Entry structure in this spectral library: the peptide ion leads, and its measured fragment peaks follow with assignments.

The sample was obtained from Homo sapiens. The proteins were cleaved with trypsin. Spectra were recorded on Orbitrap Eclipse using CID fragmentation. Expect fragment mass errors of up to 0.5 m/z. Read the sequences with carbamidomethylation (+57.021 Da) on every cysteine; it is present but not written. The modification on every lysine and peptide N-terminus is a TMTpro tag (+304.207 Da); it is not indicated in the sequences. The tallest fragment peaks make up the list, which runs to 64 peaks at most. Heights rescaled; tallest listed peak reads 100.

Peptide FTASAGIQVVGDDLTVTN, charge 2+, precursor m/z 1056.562
-----
productMz: 452.31; ab: 2; ann: b1
productMz: 563.31; ab: 2
productMz: 583.24; ab: 3
productMz: 601.32; ab: 2
productMz: 624.37; ab: 3; ann: b3
productMz: 640.00; ab: 3
productMz: 702.39; ab: 2
productMz: 711.39; ab: 2; ann: b4
productMz: 782.44; ab: 5; ann: b5
productMz: 783.53; ab: 4
productMz: 785.04; ab: 2
productMz: 834.38; ab: 12; ann: y8
productMz: 835.35; ab: 2; ann: y8 M+1
productMz: 839.96; ab: 10
productMz: 881.61; ab: 15
productMz: 882.52; ab: 2
productMz: 890.47; ab: 4
productMz: 891.08; ab: 2
productMz: 898.28; ab: 2
productMz: 922.20; ab: 4
productMz: 931.16; ab: 100
productMz: 932.42; ab: 5
productMz: 933.49; ab: 10; ann: y9
productMz: 934.58; ab: 3
productMz: 938.44; ab: 4
productMz: 940.19; ab: 4
productMz: 948.11; ab: 2
productMz: 952.58; ab: 13; ann: b7
productMz: 953.68; ab: 4; ann: b7 M+1
productMz: 958.49; ab: 3
productMz: 981.62; ab: 5
productMz: 990.67; ab: 18
productMz: 1028.82; ab: 3
productMz: 1029.70; ab: 2
productMz: 1030.55; ab: 2
productMz: 1032.55; ab: 4; ann: y10
productMz: 1035.05; ab: 9
productMz: 1038.68; ab: 4
productMz: 1080.53; ab: 7; ann: b8
productMz: 1139.40; ab: 3
productMz: 1143.89; ab: 5
productMz: 1160.60; ab: 9; ann: y11
productMz: 1161.62; ab: 3
productMz: 1179.65; ab: 13; ann: b9
productMz: 1180.65; ab: 4; ann: b9 M+1
productMz: 1250.79; ab: 2
productMz: 1277.87; ab: 2
productMz: 1278.74; ab: 25; ann: b10
productMz: 1279.76; ab: 6; ann: b10 M+1
productMz: 1295.21; ab: 6
productMz: 1303.02; ab: 6
productMz: 1303.72; ab: 4
productMz: 1330.73; ab: 4; ann: y13
productMz: 1450.80; ab: 2; ann: b12
productMz: 1488.84; ab: 2; ann: y15
productMz: 1497.80; ab: 2
productMz: 1505.47; ab: 2
productMz: 1506.56; ab: 2
productMz: 1565.84; ab: 4; ann: b13
productMz: 1566.78; ab: 2; ann: b13 M+1
productMz: 1660.84; ab: 3
productMz: 1678.93; ab: 5; ann: b14
productMz: 1779.97; ab: 3; ann: b15
productMz: 1879.02; ab: 3; ann: b16
-----
Confidence: high